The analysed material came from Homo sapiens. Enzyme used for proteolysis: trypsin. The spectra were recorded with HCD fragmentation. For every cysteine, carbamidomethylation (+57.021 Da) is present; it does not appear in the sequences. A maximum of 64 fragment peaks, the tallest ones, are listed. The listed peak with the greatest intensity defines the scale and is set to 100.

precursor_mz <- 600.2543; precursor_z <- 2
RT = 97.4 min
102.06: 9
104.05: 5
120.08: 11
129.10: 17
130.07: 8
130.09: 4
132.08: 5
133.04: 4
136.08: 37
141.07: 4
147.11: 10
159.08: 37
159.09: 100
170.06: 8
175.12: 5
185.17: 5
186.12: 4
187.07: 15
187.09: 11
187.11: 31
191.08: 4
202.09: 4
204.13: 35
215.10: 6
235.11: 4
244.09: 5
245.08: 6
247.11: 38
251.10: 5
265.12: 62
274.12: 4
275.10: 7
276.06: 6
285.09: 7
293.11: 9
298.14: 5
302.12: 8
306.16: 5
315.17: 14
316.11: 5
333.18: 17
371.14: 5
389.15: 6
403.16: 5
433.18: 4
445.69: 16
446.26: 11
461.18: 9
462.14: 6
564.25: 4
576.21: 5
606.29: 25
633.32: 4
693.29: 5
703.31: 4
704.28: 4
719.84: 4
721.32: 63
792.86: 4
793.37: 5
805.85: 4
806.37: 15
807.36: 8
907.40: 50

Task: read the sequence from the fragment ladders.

With a charge of 2+, the precursor at m/z 600.2543 amounts to 1198.494 Da as a neutral molecule.

The y series is read from the C-terminus and starts from water plus a proton (19.018):
y1 147.11: +128.09 = K
y2 204.13: +57.02 = G
y3 333.18: +129.05 = E
y4 446.26: +113.08 = L/I
y5 606.29: +160.03 = C(+57.02)
y6 721.32: +115.03 = D
y7 907.40: +186.08 = W
Subtracting the last y ion from MH+: 292.10 = maybe E + Y; order not shown

Partial sequence: [292.10 Da]WDCLEGK. Each L may be isoleucine.

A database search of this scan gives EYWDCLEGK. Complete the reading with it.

EY accounts for the 292.10 gap (calc. 292.106).
Its calculated mass is 1198.496 Da, and the precursor gives 1198.494.

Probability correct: 99%
Annotation: y1 at 147.11, y2 at 204.13, y3 at 333.18, y4 at 446.26, y5 at 606.29, y6 at 721.32, y7 at 907.40, b2 at 293.11, y1-H2O at 129.10, y1-NH3 at 130.09, y2-H2O at 186.12, y2-NH3 at 187.11, y3-H2O at 315.17, y6-H2O at 703.31, y7-NH3++ at 445.69, b2-H2O at 275.10, b3-H2O at 461.18, b4-H2O at 576.21, a1 at 102.06, a2 at 265.12, int. EG-CO at 159.08, int. EG at 187.07, int. CL at 274.12, int. DC at 276.06, int. WD at 302.12, int. DCL at 389.15, int. CLE at 403.16, int. WDC at 462.14, immonium C(cam) at 133.04, immonium Y at 136.08, immonium W at 159.09